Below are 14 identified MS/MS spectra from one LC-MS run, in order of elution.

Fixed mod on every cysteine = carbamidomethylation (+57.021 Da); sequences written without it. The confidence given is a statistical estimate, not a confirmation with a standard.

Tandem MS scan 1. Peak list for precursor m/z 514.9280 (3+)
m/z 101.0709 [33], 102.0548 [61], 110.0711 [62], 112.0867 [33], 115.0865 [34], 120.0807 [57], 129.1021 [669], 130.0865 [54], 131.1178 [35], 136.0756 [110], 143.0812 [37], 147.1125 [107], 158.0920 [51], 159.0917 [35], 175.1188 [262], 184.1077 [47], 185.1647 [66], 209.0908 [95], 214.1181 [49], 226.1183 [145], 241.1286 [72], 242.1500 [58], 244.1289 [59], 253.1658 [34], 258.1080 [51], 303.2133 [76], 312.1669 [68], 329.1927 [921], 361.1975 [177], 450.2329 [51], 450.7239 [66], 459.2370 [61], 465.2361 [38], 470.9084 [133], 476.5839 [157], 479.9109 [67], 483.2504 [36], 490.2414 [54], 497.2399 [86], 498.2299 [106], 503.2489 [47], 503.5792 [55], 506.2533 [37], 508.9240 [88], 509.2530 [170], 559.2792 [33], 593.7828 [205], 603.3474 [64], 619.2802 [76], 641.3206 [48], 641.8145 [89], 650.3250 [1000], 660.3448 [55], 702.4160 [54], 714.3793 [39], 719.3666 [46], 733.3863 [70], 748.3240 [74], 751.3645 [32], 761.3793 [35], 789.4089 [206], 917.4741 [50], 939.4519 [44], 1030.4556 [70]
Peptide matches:
#1 DKLRPGQEEEWR 99%
Precursor error: +2.3 ppm | Explained intensity: 41% | Bond coverage: 9 of 11 | Residues the ladder does not order: P5-Q7
Fragment matches:
  175.1188 y1
  361.1975 y2
  490.2414 y3
  619.2802 y4
  748.3240 y5
  1030.4556 y8
  593.7828 y9²⁺
  650.3250 y10²⁺
  714.3793 y11²⁺
  476.5839 y11³⁺
  244.1289 b2
  158.0920 y1-NH3
  641.3206 y10-H2O²⁺
  641.8145 y10-NH3²⁺
  226.1183 b2-H2O
  508.9240 p-H2O³⁺
  509.2530 p-NH3³⁺
  101.0709 imm Q
  102.0548 imm E
  112.0867 imm R-NH3
  159.0917 imm W

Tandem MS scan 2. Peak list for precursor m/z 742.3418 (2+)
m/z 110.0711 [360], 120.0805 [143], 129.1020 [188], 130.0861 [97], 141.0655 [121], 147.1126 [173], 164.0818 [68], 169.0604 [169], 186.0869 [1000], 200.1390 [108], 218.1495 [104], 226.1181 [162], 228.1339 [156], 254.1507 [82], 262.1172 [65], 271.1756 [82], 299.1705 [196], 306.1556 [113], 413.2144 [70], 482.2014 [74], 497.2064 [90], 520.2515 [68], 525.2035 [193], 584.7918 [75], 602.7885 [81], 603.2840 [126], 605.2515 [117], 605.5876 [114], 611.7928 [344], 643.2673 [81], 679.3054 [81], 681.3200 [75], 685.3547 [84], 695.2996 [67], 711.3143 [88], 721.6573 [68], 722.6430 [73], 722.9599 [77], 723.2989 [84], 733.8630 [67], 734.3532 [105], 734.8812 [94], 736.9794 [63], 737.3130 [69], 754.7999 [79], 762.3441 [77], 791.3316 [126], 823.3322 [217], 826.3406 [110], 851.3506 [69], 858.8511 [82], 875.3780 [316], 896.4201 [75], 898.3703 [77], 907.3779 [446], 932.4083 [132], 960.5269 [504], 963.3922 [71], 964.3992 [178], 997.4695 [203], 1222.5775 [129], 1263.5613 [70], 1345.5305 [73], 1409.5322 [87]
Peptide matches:
#1 FNPQTNTGQTYGR 90%
Precursor error: -10.8 ppm | Explained intensity: 13% | Bond coverage: 3 of 12 | Residues the ladder does not order: F1-N2, P3-Q4, N6-R13
Fragment matches:
  896.4201 y8
  997.4695 y9
  1222.5775 y11
  611.7928 y11²⁺
  262.1172 b2
  602.7885 y11-H2O²⁺
  603.2840 y11-NH3²⁺
  120.0805 imm F
Looks chimeric with: ANINPAHVDSEDHM(+15.99)ESNMAK (3+), giving y1 147.1126, b2 186.0869, y2 218.1495, b3 299.1705, b4 413.2144, y6 679.3054, y7 826.3406, b12 1263.5613, y12 1409.5322

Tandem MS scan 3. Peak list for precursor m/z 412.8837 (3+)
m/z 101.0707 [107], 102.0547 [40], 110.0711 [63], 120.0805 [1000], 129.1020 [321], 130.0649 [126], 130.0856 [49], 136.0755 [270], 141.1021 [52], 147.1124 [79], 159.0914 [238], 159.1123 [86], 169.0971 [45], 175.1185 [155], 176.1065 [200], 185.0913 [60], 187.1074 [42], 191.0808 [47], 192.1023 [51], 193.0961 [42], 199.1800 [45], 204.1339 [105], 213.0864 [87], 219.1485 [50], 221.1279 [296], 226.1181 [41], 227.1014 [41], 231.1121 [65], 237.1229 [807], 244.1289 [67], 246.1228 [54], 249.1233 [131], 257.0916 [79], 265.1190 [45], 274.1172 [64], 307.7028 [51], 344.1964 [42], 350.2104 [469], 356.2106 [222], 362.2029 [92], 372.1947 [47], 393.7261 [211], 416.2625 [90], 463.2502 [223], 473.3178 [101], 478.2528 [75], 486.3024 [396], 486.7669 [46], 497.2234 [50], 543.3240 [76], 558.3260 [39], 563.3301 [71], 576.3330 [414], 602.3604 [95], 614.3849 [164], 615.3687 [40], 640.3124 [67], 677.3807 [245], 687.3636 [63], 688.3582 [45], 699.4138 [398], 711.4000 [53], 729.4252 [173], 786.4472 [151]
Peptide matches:
#1 TYWSPEAVKR 98%
Precursor error: -0.5 ppm | Explained intensity: 33% | Bond coverage: 6 of 9 | Residues the ladder does not order: T1-Y2, A7-K9
Fragment matches:
  175.1185 y1
  473.3178 y4
  602.3604 y5
  699.4138 y6
  350.2104 y6²⁺
  786.4472 y7
  393.7261 y7²⁺
  486.7669 y8²⁺
  265.1190 b2
  478.2528 y8-NH3²⁺
  237.1229 a2
  102.0547 imm E
  136.0755 imm Y
  159.0914 imm W
Looks chimeric with: FTLTGTGK (2+), giving y1 147.1124, y2 204.1339, b2 249.1233, y4 362.2029, y5 463.2502, y6 576.3330, y7 677.3807

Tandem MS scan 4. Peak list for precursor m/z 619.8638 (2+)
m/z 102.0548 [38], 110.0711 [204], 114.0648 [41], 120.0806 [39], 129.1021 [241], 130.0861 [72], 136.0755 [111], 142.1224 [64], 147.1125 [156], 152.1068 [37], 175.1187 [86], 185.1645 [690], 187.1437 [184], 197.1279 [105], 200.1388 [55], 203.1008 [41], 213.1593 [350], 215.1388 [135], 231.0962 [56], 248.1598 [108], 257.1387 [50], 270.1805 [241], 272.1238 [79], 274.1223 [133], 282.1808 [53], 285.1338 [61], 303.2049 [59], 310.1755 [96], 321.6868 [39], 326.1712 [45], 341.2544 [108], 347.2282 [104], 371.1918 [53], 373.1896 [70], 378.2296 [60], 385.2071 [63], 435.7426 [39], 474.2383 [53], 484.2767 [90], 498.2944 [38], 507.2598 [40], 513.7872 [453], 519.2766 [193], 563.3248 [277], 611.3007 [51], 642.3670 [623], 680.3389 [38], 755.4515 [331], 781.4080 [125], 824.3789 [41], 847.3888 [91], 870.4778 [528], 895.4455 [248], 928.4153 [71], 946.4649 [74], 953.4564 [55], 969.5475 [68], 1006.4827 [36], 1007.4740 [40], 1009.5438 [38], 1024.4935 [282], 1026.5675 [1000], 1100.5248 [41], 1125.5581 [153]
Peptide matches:
#1 IVGVDLPQNKR 99%
Precursor error: -1.0 ppm | Explained intensity: 56% | Bond coverage: 7 of 10 | Residues the ladder does not order: P7-K10
Fragment matches:
  175.1187 y1
  642.3670 y5
  321.6868 y5²⁺
  755.4515 y6
  378.2296 y6²⁺
  870.4778 y7
  435.7426 y7²⁺
  969.5475 y8
  1026.5675 y9
  513.7872 y9²⁺
  563.3248 y10²⁺
  213.1593 b2
  270.1805 b3
  484.2767 b5
  1009.5438 y9-NH3
  185.1645 a2
  272.1238 int. GVD
  326.1712 int. DLP
  371.1918 int. VGVD
  385.2071 int. GVDL

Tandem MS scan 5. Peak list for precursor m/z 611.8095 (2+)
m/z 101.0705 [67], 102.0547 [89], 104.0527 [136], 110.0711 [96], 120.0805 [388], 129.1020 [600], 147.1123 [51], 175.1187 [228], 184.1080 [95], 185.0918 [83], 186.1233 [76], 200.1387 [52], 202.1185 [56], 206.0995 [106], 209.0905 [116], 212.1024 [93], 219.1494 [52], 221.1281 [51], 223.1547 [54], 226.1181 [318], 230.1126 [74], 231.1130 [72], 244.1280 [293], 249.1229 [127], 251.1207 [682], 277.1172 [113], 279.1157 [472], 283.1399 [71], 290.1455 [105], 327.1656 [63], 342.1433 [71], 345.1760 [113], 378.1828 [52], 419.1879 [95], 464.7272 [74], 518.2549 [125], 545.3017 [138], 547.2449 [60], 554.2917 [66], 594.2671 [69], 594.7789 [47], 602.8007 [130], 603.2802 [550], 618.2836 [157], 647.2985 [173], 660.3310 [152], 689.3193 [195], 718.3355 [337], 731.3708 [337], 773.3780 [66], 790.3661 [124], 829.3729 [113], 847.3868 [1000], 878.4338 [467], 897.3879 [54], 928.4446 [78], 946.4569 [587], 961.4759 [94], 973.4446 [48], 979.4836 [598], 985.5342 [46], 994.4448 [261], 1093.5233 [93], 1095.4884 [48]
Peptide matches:
#1 DKTFADELQR 99%
Precursor error: +4.5 ppm | Explained intensity: 31% | Bond coverage: 7 of 9 | Residues the ladder does not order: E7-Q9
Fragment matches:
  175.1187 y1
  545.3017 y4
  660.3310 y5
  731.3708 y6
  878.4338 y7
  979.4836 y8
  554.2917 y9²⁺
  244.1280 b2
  345.1760 b3
  961.4759 y8-H2O
  226.1181 b2-H2O
  327.1656 b3-H2O
  602.8007 p-H2O²⁺
  101.0705 imm Q
  102.0547 imm E
  120.0805 imm F
Looks chimeric with: MFVGTAAQEDR (2+), giving b2 279.1157, y2 290.1455, b3 378.1828, y3 419.1879, y4 547.2449, y5 618.2836, y6 689.3193, y7 790.3661, y8 847.3868, y9 946.4569, y10 1093.5233

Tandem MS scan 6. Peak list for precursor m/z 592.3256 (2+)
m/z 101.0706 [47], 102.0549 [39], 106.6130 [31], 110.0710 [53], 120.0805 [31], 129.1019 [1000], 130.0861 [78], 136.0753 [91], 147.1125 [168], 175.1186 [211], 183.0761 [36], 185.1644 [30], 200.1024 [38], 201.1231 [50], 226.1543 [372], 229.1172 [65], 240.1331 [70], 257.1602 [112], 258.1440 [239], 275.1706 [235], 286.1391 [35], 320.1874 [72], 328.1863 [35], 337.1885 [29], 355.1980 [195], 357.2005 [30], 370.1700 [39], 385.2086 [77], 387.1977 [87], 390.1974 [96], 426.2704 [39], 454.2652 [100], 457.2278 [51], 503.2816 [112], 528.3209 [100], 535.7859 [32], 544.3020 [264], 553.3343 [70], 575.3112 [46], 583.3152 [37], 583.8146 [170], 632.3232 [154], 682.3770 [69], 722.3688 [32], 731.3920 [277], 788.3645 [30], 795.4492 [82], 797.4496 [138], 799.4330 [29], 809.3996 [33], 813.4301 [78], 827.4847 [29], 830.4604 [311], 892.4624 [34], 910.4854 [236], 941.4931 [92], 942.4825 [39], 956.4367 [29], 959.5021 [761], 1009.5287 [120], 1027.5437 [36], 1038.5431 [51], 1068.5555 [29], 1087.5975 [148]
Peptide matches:
#1 RVELGLEPDR 90%
Precursor error: +0.8 ppm | Explained intensity: 12% | Bond coverage: 4 of 9 | Residues the ladder does not order: V2-E3, L4-E7, P8-D9
Fragment matches:
  175.1186 y1
  387.1977 y3
  799.4330 y7
  1027.5437 y9
  797.4496 b7
  1009.5287 b9
  370.1700 y3-NH3
  583.3152 p-H2O²⁺
  583.8146 p-NH3²⁺
  102.0549 imm E

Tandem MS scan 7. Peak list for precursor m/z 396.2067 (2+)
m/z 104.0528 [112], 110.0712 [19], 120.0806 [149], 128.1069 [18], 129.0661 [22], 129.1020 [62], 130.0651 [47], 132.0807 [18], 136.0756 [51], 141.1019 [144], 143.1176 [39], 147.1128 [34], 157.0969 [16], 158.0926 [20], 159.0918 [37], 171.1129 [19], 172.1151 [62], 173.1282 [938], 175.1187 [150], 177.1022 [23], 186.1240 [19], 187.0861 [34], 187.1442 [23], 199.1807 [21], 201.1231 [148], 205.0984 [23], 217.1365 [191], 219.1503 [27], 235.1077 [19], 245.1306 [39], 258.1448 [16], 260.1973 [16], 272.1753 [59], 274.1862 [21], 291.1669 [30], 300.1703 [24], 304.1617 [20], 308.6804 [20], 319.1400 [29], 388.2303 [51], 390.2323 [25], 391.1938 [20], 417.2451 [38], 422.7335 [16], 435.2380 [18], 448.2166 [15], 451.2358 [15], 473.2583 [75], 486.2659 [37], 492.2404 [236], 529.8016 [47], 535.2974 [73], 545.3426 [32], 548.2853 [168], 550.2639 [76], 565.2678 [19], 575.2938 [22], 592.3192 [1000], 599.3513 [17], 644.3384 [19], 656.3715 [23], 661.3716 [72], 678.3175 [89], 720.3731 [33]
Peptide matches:
#1 AGLDM(+15.99)LR 90%
Precursor error: -2.4 ppm | Explained intensity: 10% | Bond coverage: 5 of 6 | Residues the ladder does not order: M5-L6
Fragment matches:
  175.1187 y1
  435.2380 y3
  550.2639 y4
  720.3731 y6
  129.0661 b2
  158.0926 y1-NH3
  486.2659 y4-CH4SO
  599.3513 y5-CH4SO
  656.3715 y6-CH4SO
  104.0528 imm M

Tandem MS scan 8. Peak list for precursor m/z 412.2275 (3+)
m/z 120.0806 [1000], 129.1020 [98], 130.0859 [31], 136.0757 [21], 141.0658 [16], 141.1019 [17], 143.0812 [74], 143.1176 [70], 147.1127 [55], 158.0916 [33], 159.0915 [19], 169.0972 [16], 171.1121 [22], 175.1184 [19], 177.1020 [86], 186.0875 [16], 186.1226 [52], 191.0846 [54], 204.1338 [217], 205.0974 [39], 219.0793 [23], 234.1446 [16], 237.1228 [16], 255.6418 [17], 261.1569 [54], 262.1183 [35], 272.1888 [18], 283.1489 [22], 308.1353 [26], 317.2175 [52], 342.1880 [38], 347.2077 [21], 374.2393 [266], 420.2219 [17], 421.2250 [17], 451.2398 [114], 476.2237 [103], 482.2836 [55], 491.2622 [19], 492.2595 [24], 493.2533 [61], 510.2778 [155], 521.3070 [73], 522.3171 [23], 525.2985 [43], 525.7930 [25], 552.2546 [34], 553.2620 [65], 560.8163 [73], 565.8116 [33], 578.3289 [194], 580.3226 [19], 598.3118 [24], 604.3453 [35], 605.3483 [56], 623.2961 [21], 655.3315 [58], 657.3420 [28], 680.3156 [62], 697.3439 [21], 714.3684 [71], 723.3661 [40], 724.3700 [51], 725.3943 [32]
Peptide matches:
#1 NARPAFGFGIGK 99%
Precursor error: -0.9 ppm | Explained intensity: 72% | Bond coverage: 10 of 11 | Residues the ladder does not order: P4-A5
Fragment matches:
  147.1127 y1
  204.1338 y2
  317.2175 y3
  374.2393 y4
  521.3070 y5
  261.1569 y5²⁺
  578.3289 y6
  725.3943 y7
  525.2985 y10²⁺
  560.8163 y11²⁺
  186.0875 b2
  342.1880 b3
  510.2778 b5
  255.6418 b5²⁺
  657.3420 b6
  714.3684 b7
  129.1020 y1-H2O
  130.0859 y1-NH3
  186.1226 y2-H2O
  493.2533 b5-NH3
  697.3439 b7-NH3
  158.0916 a2
  482.2836 a5
  141.1019 int. PA-CO
  143.1176 int. GI-CO
  169.0972 int. PA
  171.1121 int. GI
  177.1020 int. FG-CO
  205.0974 int. FG
  262.1183 int. GFG
  120.0806 imm F

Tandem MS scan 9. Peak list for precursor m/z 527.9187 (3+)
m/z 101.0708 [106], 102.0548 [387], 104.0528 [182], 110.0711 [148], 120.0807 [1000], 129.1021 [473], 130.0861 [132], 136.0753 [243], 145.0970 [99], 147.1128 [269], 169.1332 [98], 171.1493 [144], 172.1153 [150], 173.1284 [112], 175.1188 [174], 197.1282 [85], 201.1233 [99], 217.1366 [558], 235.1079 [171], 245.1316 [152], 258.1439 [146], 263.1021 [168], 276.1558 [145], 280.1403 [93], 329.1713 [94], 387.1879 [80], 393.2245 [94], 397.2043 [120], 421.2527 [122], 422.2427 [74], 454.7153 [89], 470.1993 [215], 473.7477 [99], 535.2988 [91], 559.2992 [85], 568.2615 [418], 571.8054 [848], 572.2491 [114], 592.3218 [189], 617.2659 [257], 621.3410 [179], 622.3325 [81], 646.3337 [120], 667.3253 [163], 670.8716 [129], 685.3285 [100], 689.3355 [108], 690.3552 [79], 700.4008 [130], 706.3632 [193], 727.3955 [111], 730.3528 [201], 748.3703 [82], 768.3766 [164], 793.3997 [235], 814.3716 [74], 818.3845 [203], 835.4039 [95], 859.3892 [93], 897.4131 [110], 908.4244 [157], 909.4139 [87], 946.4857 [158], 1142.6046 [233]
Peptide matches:
#1 GFHTELETVYEEK 99%
Precursor error: -1.0 ppm | Explained intensity: 37% | Bond coverage: 8 of 12 | Residues the ladder does not order: G1-F2, H3-E5, Y10-E11
Fragment matches:
  147.1128 y1
  276.1558 y2
  568.2615 y4
  667.3253 y5
  768.3766 y6
  897.4131 y7
  689.3355 y11²⁺
  572.2491 b5
  685.3285 b6
  814.3716 b7
  129.1021 y1-H2O
  130.0861 y1-NH3
  258.1439 y2-H2O
  387.1879 y3-H2O
  102.0548 imm E
  110.0711 imm H
  120.0807 imm F
  136.0753 imm Y
Looks chimeric with: FDFSHFQK (2+), giving b2 263.1021, y3 422.2427, y4 559.2992, y5 646.3337, y6 793.3997, y7 908.4244

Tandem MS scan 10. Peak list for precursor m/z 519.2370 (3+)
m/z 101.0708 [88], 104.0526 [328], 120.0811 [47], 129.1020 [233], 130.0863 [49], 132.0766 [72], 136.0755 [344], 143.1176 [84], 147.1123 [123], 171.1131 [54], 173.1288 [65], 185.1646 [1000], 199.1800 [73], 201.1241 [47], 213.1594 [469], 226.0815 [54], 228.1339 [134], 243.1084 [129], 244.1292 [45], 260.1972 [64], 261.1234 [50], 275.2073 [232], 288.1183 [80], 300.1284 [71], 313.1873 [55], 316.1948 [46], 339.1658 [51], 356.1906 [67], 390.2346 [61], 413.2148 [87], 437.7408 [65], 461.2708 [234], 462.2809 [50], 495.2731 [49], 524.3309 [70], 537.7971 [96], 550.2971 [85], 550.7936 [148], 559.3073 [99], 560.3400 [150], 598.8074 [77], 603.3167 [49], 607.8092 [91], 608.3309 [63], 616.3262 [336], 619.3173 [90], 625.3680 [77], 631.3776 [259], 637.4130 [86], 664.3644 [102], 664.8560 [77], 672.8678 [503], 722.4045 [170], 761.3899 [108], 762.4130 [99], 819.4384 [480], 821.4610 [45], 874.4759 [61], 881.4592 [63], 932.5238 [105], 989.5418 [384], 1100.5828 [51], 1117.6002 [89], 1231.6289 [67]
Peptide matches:
#1 MGDGWQYVYTAHK 90%
Precursor error: -2.2 ppm | Explained intensity: 15% | Bond coverage: 3 of 12 | Residues the ladder does not order: M1-Q6, Y7-V8, Y9-H12
Fragment matches:
  147.1123 y1
  619.3173 y5
  881.4592 y7
  129.1020 y1-H2O
  130.0863 y1-NH3
  101.0708 imm Q
  104.0526 imm M
  136.0755 imm Y
Looks chimeric with: IVINQGLGMAVADKK (3+), giving b2 213.1594, y2 275.2073, y3 390.2346, y4 461.2708, y5 560.3400, b6 625.3680, y6 631.3776, y7 762.4130, y8 819.4384, y9 932.5238, y10 989.5418, y11 1117.6002

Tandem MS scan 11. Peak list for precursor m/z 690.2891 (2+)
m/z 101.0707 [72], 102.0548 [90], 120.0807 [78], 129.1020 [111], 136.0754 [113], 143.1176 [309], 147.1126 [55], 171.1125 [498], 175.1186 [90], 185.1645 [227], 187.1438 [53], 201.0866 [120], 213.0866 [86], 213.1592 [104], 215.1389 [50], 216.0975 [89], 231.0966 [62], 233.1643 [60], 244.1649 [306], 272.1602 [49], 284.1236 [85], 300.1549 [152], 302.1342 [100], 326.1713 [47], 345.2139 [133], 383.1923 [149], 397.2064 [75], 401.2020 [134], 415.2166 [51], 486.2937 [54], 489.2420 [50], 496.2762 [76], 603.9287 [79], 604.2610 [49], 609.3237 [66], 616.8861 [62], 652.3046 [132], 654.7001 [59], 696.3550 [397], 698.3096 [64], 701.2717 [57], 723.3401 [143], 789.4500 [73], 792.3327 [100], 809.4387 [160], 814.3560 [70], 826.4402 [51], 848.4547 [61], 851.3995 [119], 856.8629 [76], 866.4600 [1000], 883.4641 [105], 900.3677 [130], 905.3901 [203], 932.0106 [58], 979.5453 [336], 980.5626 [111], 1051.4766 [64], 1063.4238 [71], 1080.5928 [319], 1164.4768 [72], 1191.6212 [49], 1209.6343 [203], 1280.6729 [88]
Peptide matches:
#1 TNTYSDFGMMGR 90%
Precursor error: -0.7 ppm | Explained intensity: 8% | Bond coverage: 5 of 11 | Residues the ladder does not order: T1-N2, S5-D6, F7-G11
Fragment matches:
  175.1186 y1
  698.3096 y6
  900.3677 y8
  1063.4238 y9
  1164.4768 y10
  216.0975 b2
  120.0807 imm F
  136.0754 imm Y
Looks chimeric with: VAETLGISTYTPK (2+), giving y1 147.1126, b2 171.1125, y2 244.1649, b3 300.1549, y3 345.2139, b4 401.2020, y5 609.3237, y6 696.3550, y7 809.4387, y8 866.4600, y9 979.5453, y10 1080.5928, y11 1209.6343, y12 1280.6729

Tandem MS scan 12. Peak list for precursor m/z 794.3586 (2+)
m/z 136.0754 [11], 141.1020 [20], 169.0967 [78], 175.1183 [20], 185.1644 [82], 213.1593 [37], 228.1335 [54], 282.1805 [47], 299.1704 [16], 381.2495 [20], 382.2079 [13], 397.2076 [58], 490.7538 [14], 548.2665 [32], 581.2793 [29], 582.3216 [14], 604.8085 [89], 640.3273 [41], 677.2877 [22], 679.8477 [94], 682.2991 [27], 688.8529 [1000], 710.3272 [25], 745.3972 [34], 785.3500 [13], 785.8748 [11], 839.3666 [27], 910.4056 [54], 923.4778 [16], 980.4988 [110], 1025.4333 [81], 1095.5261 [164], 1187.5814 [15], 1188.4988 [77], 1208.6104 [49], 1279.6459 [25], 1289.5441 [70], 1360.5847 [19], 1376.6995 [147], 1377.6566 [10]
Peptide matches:
#1 GGLATYDAEEGMFAR 99%
Precursor error: -0.5 ppm | Explained intensity: 18% | Bond coverage: 9 of 14 | Residues the ladder does not order: G1-L3, G11-A14
Fragment matches:
  175.1183 y1
  581.2793 y5
  710.3272 y6
  839.3666 y7
  910.4056 y8
  1025.4333 y9
  1188.4988 y10
  1289.5441 y11
  1360.5847 y12
  228.1335 b3
  299.1704 b4
  382.2079 b5-H2O
  785.3500 p-H2O²⁺
  136.0754 imm Y

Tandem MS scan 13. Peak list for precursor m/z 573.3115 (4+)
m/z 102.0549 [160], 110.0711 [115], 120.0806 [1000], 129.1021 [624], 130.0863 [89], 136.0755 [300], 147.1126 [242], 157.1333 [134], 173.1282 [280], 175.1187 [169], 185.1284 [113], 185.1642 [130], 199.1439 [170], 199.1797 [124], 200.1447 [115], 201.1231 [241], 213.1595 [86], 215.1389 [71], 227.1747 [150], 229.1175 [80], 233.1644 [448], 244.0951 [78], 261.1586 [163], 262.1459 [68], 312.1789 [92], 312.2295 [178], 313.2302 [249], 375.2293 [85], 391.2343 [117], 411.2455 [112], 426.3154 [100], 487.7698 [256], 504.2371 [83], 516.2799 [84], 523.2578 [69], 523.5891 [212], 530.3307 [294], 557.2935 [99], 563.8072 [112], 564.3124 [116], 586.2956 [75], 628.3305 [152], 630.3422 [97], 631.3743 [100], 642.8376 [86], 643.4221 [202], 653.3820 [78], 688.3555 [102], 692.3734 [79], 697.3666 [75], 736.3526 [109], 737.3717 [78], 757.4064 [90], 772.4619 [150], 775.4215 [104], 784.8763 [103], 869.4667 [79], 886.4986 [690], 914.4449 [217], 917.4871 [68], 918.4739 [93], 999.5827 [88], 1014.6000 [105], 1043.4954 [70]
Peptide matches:
#1 KAEDIALEDYKPGDKLIPFK 90%
Precursor error: -3.8 ppm | Explained intensity: 29% | Bond coverage: 7 of 19 | Residues the ladder does not order: K1-I5, E8-D9, Y10-K11, P12-I17, P18-F19
Fragment matches:
  147.1126 y1
  391.2343 y3
  1014.6000 y9
  653.3820 y11²⁺
  775.4215 y13²⁺
  557.2935 b5
  628.3305 b6
  129.1021 y1-H2O
  130.0863 y1-NH3
  102.0549 imm E
  120.0806 imm F
  136.0755 imm Y
Looks chimeric with: FLNEIGGGIVK (2+), giving b2 261.1586, y6 530.3307, y8 772.4619, y9 886.4986, y10 999.5827

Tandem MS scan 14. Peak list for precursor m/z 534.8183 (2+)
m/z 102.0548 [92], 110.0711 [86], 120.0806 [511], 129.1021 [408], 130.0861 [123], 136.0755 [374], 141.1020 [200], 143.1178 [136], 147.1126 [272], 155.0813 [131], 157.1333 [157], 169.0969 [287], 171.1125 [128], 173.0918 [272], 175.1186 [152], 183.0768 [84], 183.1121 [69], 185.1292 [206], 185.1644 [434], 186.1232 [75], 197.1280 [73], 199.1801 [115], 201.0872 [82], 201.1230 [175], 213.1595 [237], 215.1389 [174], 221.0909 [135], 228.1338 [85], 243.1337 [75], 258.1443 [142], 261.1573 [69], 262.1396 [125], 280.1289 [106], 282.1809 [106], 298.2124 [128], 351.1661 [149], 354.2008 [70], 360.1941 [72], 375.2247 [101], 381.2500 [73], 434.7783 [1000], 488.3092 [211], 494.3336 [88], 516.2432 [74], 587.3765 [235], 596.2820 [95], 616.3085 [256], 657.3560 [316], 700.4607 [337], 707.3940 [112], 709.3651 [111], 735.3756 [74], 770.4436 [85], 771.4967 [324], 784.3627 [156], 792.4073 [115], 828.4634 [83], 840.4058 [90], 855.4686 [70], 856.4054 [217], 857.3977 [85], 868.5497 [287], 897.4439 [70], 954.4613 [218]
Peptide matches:
#1 EAPALVLIDK 99%
Precursor error: -0.6 ppm | Explained intensity: 40% | Bond coverage: 8 of 9 | Residues the ladder does not order: E1-A2
Fragment matches:
  147.1126 y1
  262.1396 y2
  375.2247 y3
  488.3092 y4
  587.3765 y5
  700.4607 y6
  771.4967 y7
  868.5497 y8
  434.7783 y8²⁺
  201.0872 b2
  129.1021 y1-H2O
  130.0861 y1-NH3
  183.0768 b2-H2O
  280.1289 b3-H2O
  351.1661 b4-H2O
  102.0548 a1
  173.0918 a2
  282.1809 int. PAL
  381.2500 int. PALV
  494.3336 int. PALVL

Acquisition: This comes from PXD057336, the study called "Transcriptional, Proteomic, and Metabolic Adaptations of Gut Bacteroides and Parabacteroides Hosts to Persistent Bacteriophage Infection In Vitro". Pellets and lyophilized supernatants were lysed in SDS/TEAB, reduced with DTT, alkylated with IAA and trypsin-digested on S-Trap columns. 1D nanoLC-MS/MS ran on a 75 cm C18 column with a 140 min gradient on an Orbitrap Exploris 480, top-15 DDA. The proteins had been digested by trypsin. Acquisition details: instrument Orbitrap Exploris 480, fragmentation HCD.